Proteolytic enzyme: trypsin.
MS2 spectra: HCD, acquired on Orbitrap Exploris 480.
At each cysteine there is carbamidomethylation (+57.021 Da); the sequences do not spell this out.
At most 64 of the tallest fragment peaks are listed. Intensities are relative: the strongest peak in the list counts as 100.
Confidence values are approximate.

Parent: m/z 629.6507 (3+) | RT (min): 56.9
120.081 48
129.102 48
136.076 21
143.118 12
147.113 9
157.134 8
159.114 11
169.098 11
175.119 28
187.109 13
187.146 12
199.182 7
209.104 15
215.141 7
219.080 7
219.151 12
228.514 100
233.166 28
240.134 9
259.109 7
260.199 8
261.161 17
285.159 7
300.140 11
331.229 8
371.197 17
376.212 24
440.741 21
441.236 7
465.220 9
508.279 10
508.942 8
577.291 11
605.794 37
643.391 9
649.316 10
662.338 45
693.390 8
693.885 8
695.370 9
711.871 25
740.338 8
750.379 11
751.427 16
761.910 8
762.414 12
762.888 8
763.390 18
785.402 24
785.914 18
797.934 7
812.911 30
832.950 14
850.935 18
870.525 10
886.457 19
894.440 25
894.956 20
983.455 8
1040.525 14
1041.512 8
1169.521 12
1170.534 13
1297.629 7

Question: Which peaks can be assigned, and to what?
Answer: 120.081 F immonium; 662.338 y12 2+; 605.794 y11 2+; 175.119 y1; 711.871 y13 2+; 894.440 y16 2+; 785.402 y14 2+; 376.212 y6 2+; 440.741 y7 2+; 850.935 y15 2+; 751.427 y6; 187.109 b2; 169.098 b2-H2O; 300.140 b3-H2O; 577.291 y10 2+; 159.114 a2; 465.220 b4

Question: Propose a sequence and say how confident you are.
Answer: VSMFVLGTGDEPPPERR
Confidence in the match: 99%

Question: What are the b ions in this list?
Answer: b2 and b4.

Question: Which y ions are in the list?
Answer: y1, y6, y7, y10, y11, y12, y13, y14, y15 and y16.